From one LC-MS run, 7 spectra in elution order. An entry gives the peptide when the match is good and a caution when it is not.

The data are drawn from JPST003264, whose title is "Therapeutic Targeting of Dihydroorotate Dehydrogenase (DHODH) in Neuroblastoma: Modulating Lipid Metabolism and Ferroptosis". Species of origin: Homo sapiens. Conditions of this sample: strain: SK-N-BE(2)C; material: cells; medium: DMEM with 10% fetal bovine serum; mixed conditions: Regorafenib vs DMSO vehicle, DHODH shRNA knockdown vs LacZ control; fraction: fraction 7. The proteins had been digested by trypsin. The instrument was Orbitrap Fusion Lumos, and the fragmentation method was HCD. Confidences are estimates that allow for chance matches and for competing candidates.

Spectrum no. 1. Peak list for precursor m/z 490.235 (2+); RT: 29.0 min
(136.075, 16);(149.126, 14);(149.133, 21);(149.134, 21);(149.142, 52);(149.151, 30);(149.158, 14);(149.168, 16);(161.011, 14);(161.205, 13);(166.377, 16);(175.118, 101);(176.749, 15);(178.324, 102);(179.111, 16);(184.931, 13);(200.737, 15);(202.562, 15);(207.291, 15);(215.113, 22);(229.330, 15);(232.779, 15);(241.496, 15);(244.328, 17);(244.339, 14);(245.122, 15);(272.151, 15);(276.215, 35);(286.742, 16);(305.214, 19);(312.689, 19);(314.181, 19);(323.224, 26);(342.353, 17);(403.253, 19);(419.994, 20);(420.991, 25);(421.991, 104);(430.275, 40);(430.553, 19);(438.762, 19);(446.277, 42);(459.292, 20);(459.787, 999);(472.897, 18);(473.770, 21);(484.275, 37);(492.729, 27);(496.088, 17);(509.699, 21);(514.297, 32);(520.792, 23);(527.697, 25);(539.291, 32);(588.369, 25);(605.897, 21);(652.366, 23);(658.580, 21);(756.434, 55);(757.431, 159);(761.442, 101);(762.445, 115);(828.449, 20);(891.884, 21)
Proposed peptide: no confident match

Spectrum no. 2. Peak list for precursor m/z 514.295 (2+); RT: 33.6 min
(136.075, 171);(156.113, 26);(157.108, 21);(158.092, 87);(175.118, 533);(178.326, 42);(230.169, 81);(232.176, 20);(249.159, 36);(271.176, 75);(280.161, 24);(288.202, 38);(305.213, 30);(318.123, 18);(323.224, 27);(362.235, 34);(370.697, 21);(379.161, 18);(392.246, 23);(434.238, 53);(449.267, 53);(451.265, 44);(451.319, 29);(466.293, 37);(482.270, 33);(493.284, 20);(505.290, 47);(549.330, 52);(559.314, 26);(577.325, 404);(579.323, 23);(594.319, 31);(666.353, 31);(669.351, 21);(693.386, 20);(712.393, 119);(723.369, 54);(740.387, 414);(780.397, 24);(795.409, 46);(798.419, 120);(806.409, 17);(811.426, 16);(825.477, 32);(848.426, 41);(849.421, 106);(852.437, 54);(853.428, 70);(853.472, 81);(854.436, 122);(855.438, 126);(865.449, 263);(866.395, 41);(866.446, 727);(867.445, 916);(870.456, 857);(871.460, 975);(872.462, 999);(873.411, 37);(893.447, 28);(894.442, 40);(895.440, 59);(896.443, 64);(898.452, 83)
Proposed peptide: no peptide assigned

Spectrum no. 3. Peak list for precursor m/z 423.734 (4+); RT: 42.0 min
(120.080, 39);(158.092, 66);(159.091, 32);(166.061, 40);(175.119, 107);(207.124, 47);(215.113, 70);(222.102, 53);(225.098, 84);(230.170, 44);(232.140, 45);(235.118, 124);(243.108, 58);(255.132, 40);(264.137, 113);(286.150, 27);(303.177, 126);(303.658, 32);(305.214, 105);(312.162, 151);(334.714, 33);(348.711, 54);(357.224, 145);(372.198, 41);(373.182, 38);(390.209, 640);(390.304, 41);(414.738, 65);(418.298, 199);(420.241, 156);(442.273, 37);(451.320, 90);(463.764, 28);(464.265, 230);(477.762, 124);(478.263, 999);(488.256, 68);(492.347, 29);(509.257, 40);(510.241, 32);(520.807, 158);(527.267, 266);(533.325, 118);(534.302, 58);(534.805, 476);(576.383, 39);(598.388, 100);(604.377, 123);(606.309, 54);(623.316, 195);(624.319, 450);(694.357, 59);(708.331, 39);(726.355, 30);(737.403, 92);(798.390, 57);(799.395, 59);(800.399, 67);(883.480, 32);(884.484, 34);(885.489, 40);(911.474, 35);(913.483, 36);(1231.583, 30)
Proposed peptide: none found

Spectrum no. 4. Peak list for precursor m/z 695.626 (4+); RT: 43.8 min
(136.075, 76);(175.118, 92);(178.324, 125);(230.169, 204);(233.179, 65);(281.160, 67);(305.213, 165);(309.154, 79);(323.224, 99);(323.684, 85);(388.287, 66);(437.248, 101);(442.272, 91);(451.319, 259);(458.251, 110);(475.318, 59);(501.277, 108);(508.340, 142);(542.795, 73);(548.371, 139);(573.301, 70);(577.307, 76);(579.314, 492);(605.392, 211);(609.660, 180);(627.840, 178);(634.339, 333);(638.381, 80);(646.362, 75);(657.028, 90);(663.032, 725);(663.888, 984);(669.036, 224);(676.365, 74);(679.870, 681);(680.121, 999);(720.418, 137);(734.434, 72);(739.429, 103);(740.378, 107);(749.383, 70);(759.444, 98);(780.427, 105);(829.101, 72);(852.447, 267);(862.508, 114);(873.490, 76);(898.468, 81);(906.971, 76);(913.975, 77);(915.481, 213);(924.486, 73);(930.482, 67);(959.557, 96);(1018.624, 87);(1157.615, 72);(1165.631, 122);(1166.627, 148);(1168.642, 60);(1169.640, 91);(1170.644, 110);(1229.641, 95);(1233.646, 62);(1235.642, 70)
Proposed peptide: no reliable match

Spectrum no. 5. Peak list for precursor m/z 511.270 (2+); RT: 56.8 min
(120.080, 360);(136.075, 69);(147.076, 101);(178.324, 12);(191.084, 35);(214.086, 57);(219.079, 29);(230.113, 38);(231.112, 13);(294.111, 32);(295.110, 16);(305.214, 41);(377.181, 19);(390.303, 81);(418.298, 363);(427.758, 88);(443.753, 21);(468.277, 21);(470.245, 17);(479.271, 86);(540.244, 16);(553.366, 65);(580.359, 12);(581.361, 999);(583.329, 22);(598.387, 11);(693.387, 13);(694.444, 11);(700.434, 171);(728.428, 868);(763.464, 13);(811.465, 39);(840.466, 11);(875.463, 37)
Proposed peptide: none found

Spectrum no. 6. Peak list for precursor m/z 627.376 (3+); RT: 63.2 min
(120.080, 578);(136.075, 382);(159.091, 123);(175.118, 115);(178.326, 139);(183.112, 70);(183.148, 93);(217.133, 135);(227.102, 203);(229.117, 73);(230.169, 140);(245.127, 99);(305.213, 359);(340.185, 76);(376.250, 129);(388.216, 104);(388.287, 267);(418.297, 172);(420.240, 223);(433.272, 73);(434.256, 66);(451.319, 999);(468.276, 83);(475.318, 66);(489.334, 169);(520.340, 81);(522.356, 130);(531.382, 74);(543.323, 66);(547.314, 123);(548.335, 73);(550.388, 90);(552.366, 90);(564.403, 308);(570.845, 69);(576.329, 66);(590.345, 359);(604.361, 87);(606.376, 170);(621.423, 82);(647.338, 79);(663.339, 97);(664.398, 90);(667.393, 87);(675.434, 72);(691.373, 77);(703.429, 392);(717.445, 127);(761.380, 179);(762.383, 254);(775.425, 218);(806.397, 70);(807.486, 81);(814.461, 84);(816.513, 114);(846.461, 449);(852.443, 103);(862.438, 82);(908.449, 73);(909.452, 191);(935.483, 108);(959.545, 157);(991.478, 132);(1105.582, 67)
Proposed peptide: unidentified

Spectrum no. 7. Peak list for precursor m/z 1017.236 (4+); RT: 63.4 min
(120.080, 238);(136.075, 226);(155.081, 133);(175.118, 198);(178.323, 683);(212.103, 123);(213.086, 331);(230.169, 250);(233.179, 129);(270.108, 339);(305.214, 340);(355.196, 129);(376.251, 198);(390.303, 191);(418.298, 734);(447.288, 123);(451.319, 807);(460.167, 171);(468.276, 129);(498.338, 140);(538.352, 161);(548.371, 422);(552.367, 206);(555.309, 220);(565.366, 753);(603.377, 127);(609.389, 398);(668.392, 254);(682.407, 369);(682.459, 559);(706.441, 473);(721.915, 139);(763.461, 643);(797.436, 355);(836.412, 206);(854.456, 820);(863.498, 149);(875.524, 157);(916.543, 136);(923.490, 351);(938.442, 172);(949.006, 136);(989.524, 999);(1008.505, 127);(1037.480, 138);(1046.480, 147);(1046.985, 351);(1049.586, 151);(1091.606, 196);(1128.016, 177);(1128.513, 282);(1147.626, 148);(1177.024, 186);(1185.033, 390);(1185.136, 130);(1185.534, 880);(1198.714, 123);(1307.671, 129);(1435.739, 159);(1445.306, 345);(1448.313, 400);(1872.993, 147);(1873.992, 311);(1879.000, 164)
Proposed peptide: unassigned